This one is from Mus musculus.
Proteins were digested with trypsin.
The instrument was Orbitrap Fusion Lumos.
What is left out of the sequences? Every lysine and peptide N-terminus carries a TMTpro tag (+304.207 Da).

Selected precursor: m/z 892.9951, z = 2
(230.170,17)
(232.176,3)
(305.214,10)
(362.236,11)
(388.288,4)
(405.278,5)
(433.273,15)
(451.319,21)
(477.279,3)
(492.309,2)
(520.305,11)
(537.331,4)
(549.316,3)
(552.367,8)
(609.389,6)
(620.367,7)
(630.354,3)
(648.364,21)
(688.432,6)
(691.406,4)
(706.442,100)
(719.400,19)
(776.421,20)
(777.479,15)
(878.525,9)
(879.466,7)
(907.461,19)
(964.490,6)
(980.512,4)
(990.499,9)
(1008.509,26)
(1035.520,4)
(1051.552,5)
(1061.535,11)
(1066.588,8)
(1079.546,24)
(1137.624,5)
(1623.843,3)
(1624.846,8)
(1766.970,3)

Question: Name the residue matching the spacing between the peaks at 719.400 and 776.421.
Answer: The spacing of 57.021 matches glycine (G), whose residue mass is 57.021.

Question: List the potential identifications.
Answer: GASQAGMTAPGTK (prob. 99%)

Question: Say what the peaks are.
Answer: whole tag at 305.214, b1 at 362.236, a2 at 405.278, b2 at 433.273, y1 at 451.319, a3 at 492.309, b3 at 520.305, y2 at 552.367, y3 at 609.389, a4 at 620.367, b4-H2O at 630.354, b4 at 648.364, y4-H2O at 688.432, a5 at 691.406, y4 at 706.442, b5 at 719.400, b6 at 776.421, y5 at 777.479, y6 at 878.525, a7 at 879.466, b7 at 907.461, a8 at 980.512, b8-H2O at 990.499, b8 at 1008.509, a9 at 1051.552, b9-H2O at 1061.535, y8 at 1066.588, b9 at 1079.546, y9 at 1137.624

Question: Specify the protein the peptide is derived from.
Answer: Calponin-1 (Cnn1, Q08091), residues 213 to 225.

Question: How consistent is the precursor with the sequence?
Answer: Computed m/z 892.9947, giving +0.5 ppm error.

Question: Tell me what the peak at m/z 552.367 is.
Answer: m/z 552.367 is y2: the last 2 residues (TK), charge 1+.